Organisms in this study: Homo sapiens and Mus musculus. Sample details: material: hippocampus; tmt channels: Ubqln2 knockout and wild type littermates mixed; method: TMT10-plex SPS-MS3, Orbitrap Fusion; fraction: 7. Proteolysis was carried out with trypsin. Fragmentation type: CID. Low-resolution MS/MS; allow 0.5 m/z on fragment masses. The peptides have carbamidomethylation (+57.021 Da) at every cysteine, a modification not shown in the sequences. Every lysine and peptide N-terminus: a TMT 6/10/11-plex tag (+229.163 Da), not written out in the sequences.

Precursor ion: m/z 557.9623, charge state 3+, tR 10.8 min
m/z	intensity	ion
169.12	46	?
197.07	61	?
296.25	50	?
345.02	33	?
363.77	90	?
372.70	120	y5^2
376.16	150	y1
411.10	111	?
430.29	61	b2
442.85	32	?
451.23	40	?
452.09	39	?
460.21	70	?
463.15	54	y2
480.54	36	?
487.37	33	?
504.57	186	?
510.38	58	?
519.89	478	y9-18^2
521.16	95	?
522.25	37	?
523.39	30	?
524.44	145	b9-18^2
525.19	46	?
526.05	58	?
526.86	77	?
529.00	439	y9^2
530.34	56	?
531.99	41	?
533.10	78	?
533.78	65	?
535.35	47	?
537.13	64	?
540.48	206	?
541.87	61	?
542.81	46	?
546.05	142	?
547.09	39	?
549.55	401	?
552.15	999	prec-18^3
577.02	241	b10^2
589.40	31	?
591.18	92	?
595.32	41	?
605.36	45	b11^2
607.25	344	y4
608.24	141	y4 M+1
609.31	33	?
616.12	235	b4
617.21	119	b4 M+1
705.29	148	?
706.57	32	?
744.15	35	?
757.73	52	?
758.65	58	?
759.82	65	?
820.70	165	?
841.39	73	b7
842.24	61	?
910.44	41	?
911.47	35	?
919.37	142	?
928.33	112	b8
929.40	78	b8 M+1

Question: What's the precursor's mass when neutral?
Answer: 1670.865 Da. Working: subtract the proton mass 1.00728 from the m/z, then multiply by 3.

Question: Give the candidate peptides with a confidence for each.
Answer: {"AEGEPGASHSGSK": "high, 99%"}